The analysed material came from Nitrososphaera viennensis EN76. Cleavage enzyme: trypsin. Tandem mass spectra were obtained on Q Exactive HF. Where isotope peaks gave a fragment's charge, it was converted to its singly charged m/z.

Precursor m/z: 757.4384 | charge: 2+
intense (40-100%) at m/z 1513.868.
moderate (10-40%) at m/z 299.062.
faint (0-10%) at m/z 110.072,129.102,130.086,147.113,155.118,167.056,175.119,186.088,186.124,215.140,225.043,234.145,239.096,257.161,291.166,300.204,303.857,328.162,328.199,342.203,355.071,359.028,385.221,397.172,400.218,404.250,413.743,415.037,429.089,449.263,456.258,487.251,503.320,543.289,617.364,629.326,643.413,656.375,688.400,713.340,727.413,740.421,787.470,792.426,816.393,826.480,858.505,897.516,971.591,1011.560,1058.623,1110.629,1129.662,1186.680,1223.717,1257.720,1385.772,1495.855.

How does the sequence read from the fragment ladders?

The precursor has m/z 757.4384 and charge 2+, which gives a neutral mass of 1512.862 Da.

y series | from C-terminus | start H2O + H+ (19.018):
y1 147.113: +128.095 = K
y2 234.145: +87.032 = S
y3 291.166: +57.021 = G
y4 404.250: +113.084 = L/I
y5 503.320: +99.070 = V
y6 617.364: +114.044 = N
y7 688.400: +71.036 = A
y8 787.470: +99.070 = V
y9 858.505: +71.035 = A
y10 971.591: +113.086 = L/I
y11 1058.623: +87.032 = S
y12 1129.662: +71.039 = A
y13 1186.680: +57.018 = G
y14 1257.720: +71.040 = A
y? 1385.772: +128.052 = a gap that could be Q, or A + G
Delta (MH+ - last y): 128.10 = K

Start at 1.007 (a proton) and follow the b series from the N-terminus:
b2 186.124: +185.117 = a gap that could be G + K
b3 257.161: +71.037 = A
b4 328.199: +71.038 = A
b5 385.221: +57.022 = G
b6 456.258: +71.037 = A
b7 543.289: +87.031 = S
b8 656.375: +113.086 = L/I
b9 727.413: +71.038 = A
b10 826.480: +99.067 = V
b11 897.516: +71.036 = A
b12 1011.560: +114.044 = N
b13 1110.629: +99.069 = V
b14 1223.717: +113.088 = L/I
The whole peptide (MH+ - H2O) lies 272.14 above the last b ion, matching residues left unassigned

Across the two ladders, b 186.124 to the complement of y 1385.772: 57.02 = G

Assigned peptide KGAAGASIAVANVLGSK, theoretical mass 1512.862 Da. The steps do not tell L from I, so the letters chosen there are not shown by the ladders.

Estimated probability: 0.99
Annotation: y1-H2O (129.102); y1-NH3 (130.086); y1 (147.113); b2 (186.124); y2 (234.145); b3 (257.161); y3 (291.166); a4 (300.204); b4 (328.199); b5 (385.221); y4 (404.250); b10++ (413.743); b11++ (449.263); b6 (456.258); y5 (503.320); b7 (543.289); y6 (617.364); b8 (656.375); y7 (688.400); b9 (727.413); y8 (787.470); b10 (826.480); y9 (858.505); b11 (897.516); y10 (971.591); b12 (1011.560); y11 (1058.623); b13 (1110.629); y12 (1129.662); y13 (1186.680); b14 (1223.717); y14 (1257.720); y16 (1385.772); precursor (1513.868)